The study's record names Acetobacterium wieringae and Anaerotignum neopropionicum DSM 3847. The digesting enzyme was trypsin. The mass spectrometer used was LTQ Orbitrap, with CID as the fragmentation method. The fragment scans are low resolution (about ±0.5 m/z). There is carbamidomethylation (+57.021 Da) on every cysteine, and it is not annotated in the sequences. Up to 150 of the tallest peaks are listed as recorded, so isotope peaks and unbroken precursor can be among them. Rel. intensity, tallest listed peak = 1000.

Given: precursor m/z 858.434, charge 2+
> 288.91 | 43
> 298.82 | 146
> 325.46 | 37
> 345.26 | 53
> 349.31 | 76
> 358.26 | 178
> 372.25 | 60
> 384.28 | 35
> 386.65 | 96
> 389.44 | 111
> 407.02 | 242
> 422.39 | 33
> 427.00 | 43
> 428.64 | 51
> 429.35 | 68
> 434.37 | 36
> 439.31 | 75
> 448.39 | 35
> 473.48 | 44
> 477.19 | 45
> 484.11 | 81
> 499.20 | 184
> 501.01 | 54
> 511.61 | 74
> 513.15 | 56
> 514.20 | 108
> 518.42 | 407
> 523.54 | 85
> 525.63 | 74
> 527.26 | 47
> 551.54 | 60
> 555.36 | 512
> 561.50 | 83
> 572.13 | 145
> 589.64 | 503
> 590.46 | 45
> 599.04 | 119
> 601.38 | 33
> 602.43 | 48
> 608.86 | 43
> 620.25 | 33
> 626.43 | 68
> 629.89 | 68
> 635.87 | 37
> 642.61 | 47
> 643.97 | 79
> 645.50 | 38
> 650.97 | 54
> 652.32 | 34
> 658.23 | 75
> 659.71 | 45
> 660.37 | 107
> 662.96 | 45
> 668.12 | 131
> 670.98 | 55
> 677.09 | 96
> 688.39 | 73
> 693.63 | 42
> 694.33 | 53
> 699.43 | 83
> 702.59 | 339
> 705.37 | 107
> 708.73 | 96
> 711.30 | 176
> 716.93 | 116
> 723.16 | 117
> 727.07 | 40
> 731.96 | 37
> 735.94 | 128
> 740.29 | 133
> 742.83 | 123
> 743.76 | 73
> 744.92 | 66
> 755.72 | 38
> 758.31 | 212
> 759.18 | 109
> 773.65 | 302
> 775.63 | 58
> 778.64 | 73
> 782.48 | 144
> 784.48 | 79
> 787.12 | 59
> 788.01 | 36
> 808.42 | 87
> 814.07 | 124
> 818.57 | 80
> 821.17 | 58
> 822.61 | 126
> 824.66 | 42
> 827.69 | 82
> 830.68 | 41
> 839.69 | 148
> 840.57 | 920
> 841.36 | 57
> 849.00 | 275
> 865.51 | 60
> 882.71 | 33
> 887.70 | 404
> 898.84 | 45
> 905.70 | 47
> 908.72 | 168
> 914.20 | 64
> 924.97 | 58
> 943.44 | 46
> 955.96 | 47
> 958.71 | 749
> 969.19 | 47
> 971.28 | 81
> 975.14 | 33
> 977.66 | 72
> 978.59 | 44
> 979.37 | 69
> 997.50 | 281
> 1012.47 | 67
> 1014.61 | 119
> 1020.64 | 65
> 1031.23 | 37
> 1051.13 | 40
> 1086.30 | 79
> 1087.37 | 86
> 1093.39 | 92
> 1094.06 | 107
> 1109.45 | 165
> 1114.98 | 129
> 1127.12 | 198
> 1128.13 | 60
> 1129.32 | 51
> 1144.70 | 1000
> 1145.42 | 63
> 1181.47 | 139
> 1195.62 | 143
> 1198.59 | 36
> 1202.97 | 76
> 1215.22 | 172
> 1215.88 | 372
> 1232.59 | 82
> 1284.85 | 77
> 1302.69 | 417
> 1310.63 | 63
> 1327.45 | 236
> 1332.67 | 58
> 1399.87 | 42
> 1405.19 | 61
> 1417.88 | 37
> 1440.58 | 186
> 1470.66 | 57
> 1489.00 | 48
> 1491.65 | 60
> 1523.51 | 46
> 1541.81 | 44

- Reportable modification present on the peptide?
  None.

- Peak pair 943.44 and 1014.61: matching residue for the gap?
  The peaks are 71.17 apart, matching alanine (A) with residue mass 71.04.

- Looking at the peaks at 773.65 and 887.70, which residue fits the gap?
  Gap: 114.05 | Match: asparagine (N) | Residue mass: 114.04

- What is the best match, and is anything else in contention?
  #1 LNADSAGEANALAELTR (high)

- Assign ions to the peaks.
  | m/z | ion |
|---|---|
| 389.44 | y3+ |
| 518.42 | y4+ |
| 555.36 | b6-NH3+ |
| 589.64 | y5+ |
| 590.46 | y5+ isotope |
| 601.38 | a7+ |
| 702.59 | y6+ |
| 740.29 | b8-H2O+ |
| 758.31 | b8+ |
| 759.18 | b8+ isotope |
| 773.65 | y7+ |
| 887.70 | y8+ |
| 943.44 | b10+ |
| 958.71 | y9+ |
| 997.50 | b11-NH3+ |
| 1014.61 | b11+ |
| 1144.70 | y11+ |
| 1215.88 | y12+ |
| 1284.85 | y13-H2O+ |
| 1302.69 | y13+ |
| 1310.63 | b14-NH3+ |
| 1399.87 | y14-H2O+ |
| 1417.88 | y14+ |
| 1541.81 | b16+ |

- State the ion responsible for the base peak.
  At m/z 1144.70 the ion is y11+, which denotes the last 11 residues (GEANALAELTR), charge 1+.

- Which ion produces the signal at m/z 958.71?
  It is y9+ at m/z 958.71: the last 9 residues (ANALAELTR), charge 1+.

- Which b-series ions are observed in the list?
  b8, b10, b11 and b16.

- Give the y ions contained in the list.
  y3, y4, y5, y6, y7, y8, y9, y11, y12, y13 and y14.